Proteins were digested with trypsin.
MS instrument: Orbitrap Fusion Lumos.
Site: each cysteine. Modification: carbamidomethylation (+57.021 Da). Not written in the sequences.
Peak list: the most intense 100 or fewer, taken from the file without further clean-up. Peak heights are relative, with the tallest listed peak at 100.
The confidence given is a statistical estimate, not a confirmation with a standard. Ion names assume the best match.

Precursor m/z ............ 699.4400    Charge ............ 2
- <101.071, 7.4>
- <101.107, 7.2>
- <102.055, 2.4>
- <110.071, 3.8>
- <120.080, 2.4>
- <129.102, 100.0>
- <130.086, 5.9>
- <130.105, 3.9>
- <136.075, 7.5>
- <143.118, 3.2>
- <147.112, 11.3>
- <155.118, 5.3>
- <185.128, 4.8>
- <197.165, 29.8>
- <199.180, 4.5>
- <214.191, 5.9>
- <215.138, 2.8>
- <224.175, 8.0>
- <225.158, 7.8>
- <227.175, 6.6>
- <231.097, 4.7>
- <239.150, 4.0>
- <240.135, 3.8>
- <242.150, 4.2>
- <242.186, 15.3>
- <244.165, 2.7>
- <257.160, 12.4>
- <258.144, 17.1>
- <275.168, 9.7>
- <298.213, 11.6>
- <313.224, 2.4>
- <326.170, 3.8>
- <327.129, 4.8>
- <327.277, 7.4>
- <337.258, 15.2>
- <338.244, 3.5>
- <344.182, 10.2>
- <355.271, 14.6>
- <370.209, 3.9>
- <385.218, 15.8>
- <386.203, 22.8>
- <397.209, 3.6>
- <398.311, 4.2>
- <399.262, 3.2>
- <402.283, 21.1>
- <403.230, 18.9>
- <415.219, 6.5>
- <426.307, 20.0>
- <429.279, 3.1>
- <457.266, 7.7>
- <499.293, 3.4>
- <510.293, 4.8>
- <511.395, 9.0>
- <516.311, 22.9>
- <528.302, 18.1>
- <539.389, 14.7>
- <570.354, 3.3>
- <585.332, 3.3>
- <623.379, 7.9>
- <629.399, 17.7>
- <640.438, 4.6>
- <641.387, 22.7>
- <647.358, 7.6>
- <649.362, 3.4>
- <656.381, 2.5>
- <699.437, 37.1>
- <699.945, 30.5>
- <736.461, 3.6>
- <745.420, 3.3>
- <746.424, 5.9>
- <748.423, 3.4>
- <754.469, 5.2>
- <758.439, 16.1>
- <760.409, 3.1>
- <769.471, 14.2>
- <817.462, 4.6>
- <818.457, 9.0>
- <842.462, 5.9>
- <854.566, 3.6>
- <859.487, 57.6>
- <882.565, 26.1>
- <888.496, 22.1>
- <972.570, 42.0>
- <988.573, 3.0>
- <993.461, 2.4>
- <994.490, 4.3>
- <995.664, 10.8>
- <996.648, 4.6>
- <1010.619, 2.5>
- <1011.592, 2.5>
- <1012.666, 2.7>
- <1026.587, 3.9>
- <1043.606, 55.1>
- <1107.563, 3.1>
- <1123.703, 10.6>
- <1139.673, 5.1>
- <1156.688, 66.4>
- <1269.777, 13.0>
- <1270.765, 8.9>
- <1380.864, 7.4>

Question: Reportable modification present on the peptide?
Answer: No, nothing to report.

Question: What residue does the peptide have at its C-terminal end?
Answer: That is lysine (K).

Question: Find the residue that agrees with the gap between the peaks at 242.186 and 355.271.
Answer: A residue mass of 113.084, that of leucine or isoleucine (L/I), matches the observed gap of 113.085.

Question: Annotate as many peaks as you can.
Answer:
- 101.071: immonium Q
- 101.107: a1
- 102.055: immonium E
- 129.102: y1-H2O
- 130.086: y1-NH3
- 130.105: y1-H2O iso1
- 147.112: y1
- 185.128: int. LA
- 199.180: int. LL-CO
- 214.191: a2
- 215.138: int. IT
- 224.175: b2-H2O
- 225.158: b2-NH3
- 227.175: int. LL
- 231.097: int. TE
- 242.150: int. LQ
- 242.186: b2
- 257.160: y2-H2O
- 258.144: y2-NH3
- 275.168: y2
- 298.213: int. LLA
- 326.170: int. ITE-H2O
- 327.277: a3
- 337.258: b3-H2O
- 338.244: b3-NH3
- 344.182: int. ITE
- 355.271: b3
- 370.209: int. LQQ
- 385.218: y3-H2O
- 386.203: y3-NH3
- 398.311: a4
- 399.262: int. LAIT
- 403.230: y3
- 415.219: int. AITE
- 426.307: b4
- 457.266: int. ITEL
- 499.293: y4-NH3
- 511.395: a5
- 516.311: y4
- 539.389: b5
- 629.399: y5
- 640.438: b6
- 699.437: precursor²⁺
- 758.439: y6
- 769.471: b7
- 842.462: y7-NH3
- 854.566: a8
- 859.487: y7
- 882.565: b8
- 972.570: y8
- 1026.587: y9-NH3
- 1043.606: y9
- 1123.703: b10
- 1139.673: y10-NH3
- 1156.688: y10
- 1269.777: y11

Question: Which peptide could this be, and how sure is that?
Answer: KLLAITELLQQK
Confidence: confident, 99%